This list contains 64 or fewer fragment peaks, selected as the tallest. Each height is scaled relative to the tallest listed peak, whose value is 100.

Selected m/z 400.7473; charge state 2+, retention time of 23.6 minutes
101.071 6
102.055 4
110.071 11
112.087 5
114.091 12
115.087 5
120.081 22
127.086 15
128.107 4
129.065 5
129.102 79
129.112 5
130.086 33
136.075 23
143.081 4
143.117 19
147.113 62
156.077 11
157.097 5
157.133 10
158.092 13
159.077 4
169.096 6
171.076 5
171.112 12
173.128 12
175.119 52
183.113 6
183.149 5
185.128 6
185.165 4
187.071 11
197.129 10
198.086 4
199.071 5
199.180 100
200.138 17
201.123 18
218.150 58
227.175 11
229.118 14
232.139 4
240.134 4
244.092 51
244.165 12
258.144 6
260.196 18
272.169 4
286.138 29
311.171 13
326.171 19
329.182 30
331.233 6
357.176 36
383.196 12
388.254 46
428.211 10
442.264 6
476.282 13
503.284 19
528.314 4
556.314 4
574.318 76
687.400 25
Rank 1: IIADGLAK, 0.99
Modifications: none | Calculated mass: 799.4804 Da | Precursor error: -0.4 ppm | Intensity explained: 58% | Source protein: Phosphoglycerate kinase (PTTT1_LOCUS21198, A0A8J9S5R0)
Fragment annotation:
129.102: y1-H2O
130.086: y1-NH3
147.113: y1
199.180: a2
200.138: y2-H2O
201.123: y2-NH3
218.150: y2
227.175: b2
244.092: int ADG
286.138: int DGL
331.233: y3
357.176: int IADG
388.254: y4
503.284: y5
556.314: y6-H2O
574.318: y6
687.400: y7

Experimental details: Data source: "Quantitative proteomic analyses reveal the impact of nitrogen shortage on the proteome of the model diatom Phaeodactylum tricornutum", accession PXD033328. The sample material stems from Phaeodactylum tricornutum. Experimental condition: strain: Pt1 CCMP2561; material: cells; time: 7 days. Cleaved with trypsin. Instrument = Q Exactive HF; fragmentation = HCD.